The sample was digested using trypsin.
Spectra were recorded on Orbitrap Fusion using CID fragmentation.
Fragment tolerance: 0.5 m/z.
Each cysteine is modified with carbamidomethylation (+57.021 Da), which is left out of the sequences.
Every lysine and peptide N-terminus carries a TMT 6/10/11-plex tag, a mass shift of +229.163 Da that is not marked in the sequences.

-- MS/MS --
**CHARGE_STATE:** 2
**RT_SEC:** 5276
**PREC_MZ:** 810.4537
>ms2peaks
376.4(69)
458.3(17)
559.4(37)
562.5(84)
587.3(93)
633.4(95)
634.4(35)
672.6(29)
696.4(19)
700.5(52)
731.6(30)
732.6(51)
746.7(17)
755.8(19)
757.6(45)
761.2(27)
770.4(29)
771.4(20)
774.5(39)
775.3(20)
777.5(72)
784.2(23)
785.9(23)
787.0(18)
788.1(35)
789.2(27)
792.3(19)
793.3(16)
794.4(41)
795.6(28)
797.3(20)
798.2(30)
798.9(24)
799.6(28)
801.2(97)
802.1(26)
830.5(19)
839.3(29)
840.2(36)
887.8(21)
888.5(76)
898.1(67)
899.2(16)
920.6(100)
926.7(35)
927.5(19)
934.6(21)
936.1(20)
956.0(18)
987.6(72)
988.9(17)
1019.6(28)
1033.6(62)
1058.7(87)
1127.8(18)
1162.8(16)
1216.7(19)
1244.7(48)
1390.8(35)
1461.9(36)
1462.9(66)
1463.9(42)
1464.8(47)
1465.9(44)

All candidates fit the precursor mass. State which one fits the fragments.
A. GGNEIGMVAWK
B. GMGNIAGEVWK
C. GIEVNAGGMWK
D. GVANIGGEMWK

It is A, GGNEIGMVAWK.

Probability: 0.99
Annotated peaks: 376.4 [y1], 458.3 [b3], 559.4 [a4], 562.5 [y2], 587.3 [b4], 633.4 [y3], 634.4 [y3 iso1], 700.5 [b5], 732.6 [y4], 757.6 [b6], 888.5 [b7], 920.6 [y6], 987.6 [b8], 1033.6 [y7], 1058.7 [b9], 1162.8 [y8], 1216.7 [a10], 1244.7 [b10]